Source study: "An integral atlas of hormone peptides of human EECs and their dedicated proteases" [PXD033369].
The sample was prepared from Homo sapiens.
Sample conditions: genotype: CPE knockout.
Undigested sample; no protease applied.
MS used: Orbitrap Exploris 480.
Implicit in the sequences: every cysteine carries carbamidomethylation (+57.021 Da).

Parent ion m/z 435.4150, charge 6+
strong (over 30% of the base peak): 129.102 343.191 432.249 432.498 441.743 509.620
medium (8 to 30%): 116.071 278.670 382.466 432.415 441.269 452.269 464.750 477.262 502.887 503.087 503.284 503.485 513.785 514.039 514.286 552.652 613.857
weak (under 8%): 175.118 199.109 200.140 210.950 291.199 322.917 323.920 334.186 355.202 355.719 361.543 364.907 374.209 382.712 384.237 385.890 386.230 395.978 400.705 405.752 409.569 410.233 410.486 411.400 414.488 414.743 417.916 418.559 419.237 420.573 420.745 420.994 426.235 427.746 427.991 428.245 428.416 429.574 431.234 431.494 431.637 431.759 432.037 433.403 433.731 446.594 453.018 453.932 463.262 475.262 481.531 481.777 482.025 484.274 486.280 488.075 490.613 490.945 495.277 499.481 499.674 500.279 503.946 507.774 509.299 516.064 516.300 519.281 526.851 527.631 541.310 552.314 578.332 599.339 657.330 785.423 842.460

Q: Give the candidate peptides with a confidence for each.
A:
1. PKRKAEGDAKGDKAKVKDEPQRR (confidence 99%)

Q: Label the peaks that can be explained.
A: 175.118 -> y1, 278.670 -> y4 2+, 291.199 -> b5 2+, 334.186 -> y5-H2O 2+, 343.191 -> y5 2+, 355.719 -> b6 2+, 384.237 -> b7 2+, 385.890 -> y9 3+, 400.705 -> y6 2+, 409.569 -> y10 3+, 418.559 -> b12 3+, 419.237 -> y22 6+, 432.415 -> precursor-H2O 6+, 441.269 -> y3-H2O, 441.743 -> b8 2+, 452.269 -> y11 3+, 464.750 -> y7 2+, 477.262 -> b9 2+, 490.613 -> y12 3+, 490.945 -> y12 3+ isotope, 509.620 -> y13 3+, 514.286 -> y8 2+, 527.631 -> b15 3+, 541.310 -> b10 2+, 552.314 -> y14 3+, 552.652 -> y14 3+ isotope, 578.332 -> y9 2+, 613.857 -> y10 2+